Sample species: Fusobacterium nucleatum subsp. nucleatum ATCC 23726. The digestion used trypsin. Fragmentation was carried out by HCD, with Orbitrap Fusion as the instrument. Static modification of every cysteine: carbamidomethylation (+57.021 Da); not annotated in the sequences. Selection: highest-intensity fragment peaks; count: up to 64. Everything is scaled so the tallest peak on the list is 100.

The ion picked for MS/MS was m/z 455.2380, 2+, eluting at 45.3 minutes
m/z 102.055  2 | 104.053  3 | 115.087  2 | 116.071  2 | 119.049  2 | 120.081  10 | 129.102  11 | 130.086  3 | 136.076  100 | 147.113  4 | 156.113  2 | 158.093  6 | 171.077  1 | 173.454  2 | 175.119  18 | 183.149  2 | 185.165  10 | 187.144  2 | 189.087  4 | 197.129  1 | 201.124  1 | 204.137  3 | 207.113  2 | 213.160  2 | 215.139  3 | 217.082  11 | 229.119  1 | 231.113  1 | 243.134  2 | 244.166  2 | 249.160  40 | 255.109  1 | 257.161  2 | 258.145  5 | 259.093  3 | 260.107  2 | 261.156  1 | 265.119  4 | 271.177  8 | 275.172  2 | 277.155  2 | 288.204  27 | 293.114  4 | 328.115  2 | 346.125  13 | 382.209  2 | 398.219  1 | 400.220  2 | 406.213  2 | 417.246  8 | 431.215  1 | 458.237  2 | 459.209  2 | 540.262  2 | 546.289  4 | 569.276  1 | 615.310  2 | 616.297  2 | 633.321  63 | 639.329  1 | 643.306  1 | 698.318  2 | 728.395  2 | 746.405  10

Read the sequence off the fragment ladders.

The precursor ion at m/z 455.2380 carries charge 2+, so its neutral mass is 908.461 Da.

y ladder as read from the C-terminus, with water plus a proton (19.018) as the base:
y1 175.119: +156.101 = R
y2 288.204: +113.085 = L/I
y3 417.246: +129.042 = E
y4 546.289: +129.043 = E
y5 633.321: +87.032 = S
y6 746.405: +113.084 = L/I
Final y -> MH+: 163.06 = Y

YISEEIR, calculated mass 908.460 Da, is the peptide that was matched. Caveat: nothing in these steps tells L from I.

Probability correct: 99%
Fragment assignments: immonium E 102.055 | immonium Y 136.076 | y(1)-NH3 158.093 | y(1) 175.119 | internal SE-CO 189.087 | internal IS 201.124 | internal EI-CO 215.139 | internal SE 217.082 | internal EI 243.134 | a(2) 249.160 | internal EE 259.093 | y(2)-NH3 271.177 | b(2) 277.155 | y(2) 288.204 | internal SEE-H2O 328.115 | internal SEE 346.125 | y(3)-NH3 400.220 | y(3) 417.246 | internal ISEE 459.209 | y(4) 546.289 | y(5)-H2O 615.310 | y(5)-NH3 616.297 | y(5) 633.321 | y(6)-H2O 728.395 | y(6) 746.405